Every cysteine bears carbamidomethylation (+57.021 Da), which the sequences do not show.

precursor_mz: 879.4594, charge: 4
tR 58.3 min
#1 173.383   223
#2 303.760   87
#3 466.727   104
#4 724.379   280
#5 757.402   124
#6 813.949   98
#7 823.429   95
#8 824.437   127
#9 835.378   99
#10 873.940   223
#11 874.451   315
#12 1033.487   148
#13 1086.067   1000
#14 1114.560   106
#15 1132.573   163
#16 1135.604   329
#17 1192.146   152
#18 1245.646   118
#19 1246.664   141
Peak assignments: 823.429: y15++ | 873.940: y16++ | 1086.067: y20++ | 724.379: y20+++ | 1135.604: y21++ | 757.402: y21+++ | 1192.146: y22++ | 1033.487: b10 | 1132.573: b11 | 1245.646: b12 | 1114.560: b11-H2O
What it could be:
- GLSIADEVTM(ox)VIVPDLVTAATRPDGTIDLAMWK (low, 60%)

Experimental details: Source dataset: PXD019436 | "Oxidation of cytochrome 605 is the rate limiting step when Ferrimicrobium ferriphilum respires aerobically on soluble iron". The biological source of the sample is Ferrimicrobium acidiphilum DSM 19497. Conditions of this sample: strain: DSM 19497; material: cells. The proteins had been digested by trypsin. Peptides were fragmented with HCD and the spectra were recorded on Orbitrap Fusion.